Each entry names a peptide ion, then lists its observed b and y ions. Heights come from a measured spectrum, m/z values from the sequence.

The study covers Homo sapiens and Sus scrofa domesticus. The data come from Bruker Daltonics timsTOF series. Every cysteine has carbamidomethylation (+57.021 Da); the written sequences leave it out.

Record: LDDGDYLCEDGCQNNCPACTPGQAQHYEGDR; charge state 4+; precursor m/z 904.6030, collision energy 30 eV
-----
516.194	73 "b5"
629.284	67 "y11++"
679.257	79 "b6"
679.808	90 "y12++"
792.341	36 "b7"
843.868	79 "y15++"
923.883	54 "y16++"
952.372	39 "b8"
980.905	100 "y17++"
1037.926	32 "y18++"
1081.414	23 "b9"
1101.956	23 "y19++"
1541.552	23 "b13"
1655.595	30 "b14"
-----

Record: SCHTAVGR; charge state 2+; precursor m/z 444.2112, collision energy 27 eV
-----
232.140	51 "y2"
331.209	48 "y3"
385.129	87 "b3"
402.246	83 "y4"
486.177	57 "b4"
503.294	100 "y5"
557.214	20 "b5"
640.353	67 "y6"
800.383	23 "y7"
-----

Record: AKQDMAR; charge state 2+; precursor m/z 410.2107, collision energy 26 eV
-----
377.197	22 "y3"
443.225	24 "b4"
492.223	60 "y4"
574.265	31 "b5"
620.282	100 "y5"
645.302	27 "b6"
748.377	23 "y6"
-----

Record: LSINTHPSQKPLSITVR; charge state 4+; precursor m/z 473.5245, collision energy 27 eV
-----
375.235	27 "y3"
393.248	47 "y7++"
457.295	38 "y8++"
575.351	100 "y5"
613.367	62 "y11++"
688.435	46 "y6"
785.488	89 "y7"
789.442	37 "y14++"
913.583	35 "y8"
1225.726	15 "y11"
-----

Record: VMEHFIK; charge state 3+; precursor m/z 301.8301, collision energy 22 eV
-----
249.112	100 "b4++"
402.707	42 "y6++"
407.265	82 "y3"
497.218	52 "b4"
544.324	56 "y4"
673.367	62 "y5"
-----

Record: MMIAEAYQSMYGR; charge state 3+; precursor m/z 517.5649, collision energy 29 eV
-----
263.088	38 "b2"
376.172	27 "b3"
395.204	40 "y3"
526.244	48 "y4"
576.252	33 "b5"
613.276	100 "y5"
647.289	34 "b6"
741.335	37 "y6"
1175.515	5 "y10"
-----

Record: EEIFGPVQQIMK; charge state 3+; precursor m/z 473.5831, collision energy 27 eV
-----
259.092	36 "b2"
278.153	73 "y2"
450.752	100 "y8++"
519.296	71 "y4"
576.266	44 "b5"
647.354	68 "y5"
673.319	41 "b6"
746.423	25 "y6"
-----

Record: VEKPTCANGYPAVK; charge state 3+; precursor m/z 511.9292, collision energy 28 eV
-----
229.118	79 "b2"
246.181	54 "y2"
317.218	100 "y3"
414.271	59 "y4"
454.266	55 "b4"
577.334	82 "y5"
589.287	96 "y11++"
634.356	88 "y6"
653.335	48 "y12++"
715.344	57 "b6"
717.856	66 "y13++"
748.399	46 "y7"
786.381	68 "b7"
819.436	42 "y8"
1177.567	31 "y11"
-----